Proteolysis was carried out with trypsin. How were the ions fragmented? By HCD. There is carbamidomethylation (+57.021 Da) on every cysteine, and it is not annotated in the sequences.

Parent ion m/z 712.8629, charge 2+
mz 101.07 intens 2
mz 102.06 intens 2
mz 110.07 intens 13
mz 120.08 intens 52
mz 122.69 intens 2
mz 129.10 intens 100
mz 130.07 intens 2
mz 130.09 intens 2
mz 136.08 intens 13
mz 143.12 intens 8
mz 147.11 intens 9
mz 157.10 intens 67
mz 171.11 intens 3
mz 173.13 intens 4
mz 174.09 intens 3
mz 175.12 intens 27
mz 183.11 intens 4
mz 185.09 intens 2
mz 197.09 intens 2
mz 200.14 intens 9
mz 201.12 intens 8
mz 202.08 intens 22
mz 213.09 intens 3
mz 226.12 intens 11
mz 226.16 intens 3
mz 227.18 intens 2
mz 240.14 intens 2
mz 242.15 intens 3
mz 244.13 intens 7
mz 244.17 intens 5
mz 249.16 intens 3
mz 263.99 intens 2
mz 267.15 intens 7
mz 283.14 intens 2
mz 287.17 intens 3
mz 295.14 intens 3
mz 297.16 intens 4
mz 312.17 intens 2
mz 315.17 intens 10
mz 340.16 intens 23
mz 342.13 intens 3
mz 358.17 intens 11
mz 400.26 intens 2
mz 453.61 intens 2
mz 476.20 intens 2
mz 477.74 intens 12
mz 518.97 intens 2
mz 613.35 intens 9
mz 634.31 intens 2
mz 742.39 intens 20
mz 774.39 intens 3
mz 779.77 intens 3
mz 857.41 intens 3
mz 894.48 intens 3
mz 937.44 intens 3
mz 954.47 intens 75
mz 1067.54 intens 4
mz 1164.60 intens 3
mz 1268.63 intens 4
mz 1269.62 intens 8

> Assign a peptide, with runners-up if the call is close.
[Carbamyl]-ISNIPDEYFKR
Confidence: very strong

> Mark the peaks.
{"Imm-E": 102.06, "Imm-F": 120.08, "a1": 129.10, "Imm-Y": 136.08, "b1": 157.10, "int. SN-CO": 174.09, "y1": 175.12, "int. PD-CO": 185.09, "int. SN": 202.08, "int. PD": 213.09, "b2-H2O": 226.12, "b2": 244.13, "int. SNI-H2O": 297.16, "int. SNI": 315.17, "b3-H2O": 340.16, "int. PDE": 342.13, "b3": 358.17, "y7++": 477.74, "y4": 613.35, "y5": 742.39, "y6": 857.41, "y7-NH3": 937.44, "y7": 954.47, "y8": 1067.54, "y10": 1268.63}

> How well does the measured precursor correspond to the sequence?
The computed m/z is 712.8621; the error is therefore +1.2 ppm.

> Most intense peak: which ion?
m/z 129.10: a1, the first residue (I), charge 1+, minus CO.

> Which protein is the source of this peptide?
Lumican (LUM, P51884), residues 217 to 227.